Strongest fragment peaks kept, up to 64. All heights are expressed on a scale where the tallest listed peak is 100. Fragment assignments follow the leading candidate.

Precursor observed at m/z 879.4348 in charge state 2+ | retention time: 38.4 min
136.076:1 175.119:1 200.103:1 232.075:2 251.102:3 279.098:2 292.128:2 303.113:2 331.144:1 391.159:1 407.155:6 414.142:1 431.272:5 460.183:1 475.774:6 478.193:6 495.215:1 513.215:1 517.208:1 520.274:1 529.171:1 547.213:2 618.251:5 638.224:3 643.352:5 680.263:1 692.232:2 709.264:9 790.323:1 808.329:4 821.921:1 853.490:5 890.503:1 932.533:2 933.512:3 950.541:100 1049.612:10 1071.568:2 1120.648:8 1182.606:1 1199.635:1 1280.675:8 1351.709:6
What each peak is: immonium Y (136.076); y(1) (175.119); int QA (200.103); int AC(cam) (232.075); a(2) (251.102); b(2) (279.098); int YQ (292.128); int AC(cam)A (303.113); int C(cam)AV (331.144); b(3) (407.155); y(3) (431.272); b(4)-H2O (460.183); y(8)^2 (475.774); b(4) (478.193); int PPLPD (520.274); b(5) (638.224); y(5) (643.352); b(6)-NH3 (692.232); b(6) (709.264); b(7)-H2O (790.323); b(7) (808.329); y(14)^2 (821.921); y(7) (853.490); y(8)-H2O (932.533); y(8)-NH3 (933.512); y(8) (950.541); y(9) (1049.612); y(10) (1120.648); y(11) (1280.675); y(12) (1351.709)
Candidate: DYQAC(cam)AVPPLPDKQR, almost certain, 99%
PTMs: carbamidomethylation on C5
Calculated mass: 1756.8567 Da
Precursor error: -0.9 ppm
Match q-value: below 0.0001
From protein: Sorting nexin-4 (SMACR_02936, A0A8S8ZZN3)
Protein positions: 127-141
Species: Sordaria macrospora
Order not fixed by the main ion series: P9-L10, P11-D12, K13-Q14

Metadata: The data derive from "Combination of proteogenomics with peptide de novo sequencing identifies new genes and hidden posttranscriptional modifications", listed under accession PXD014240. The analysed material came from Sordaria macrospora. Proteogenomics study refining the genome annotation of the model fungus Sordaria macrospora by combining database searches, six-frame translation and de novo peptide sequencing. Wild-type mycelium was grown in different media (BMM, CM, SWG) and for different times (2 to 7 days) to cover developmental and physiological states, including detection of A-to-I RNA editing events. Mycelium ground in liquid nitrogen, buffer extraction, ethanol precipitation, trypsin or GluC digestion; fractionated peptides on Ultimate 3000 nanoLC with Q Exactive HF, or unfractionated on Orbitrap Fusion Lumos for label-free quantification and PRM; PEAKS searches. Conditions of this sample: strain: R19027 (wild type); genotype: wild type; genome: PRJNA391581; material: mycelium; time: 7 days; medium: BMM liquid medium; method: trypsin digestion, pH 8. Proteins were proteolysed with trypsin.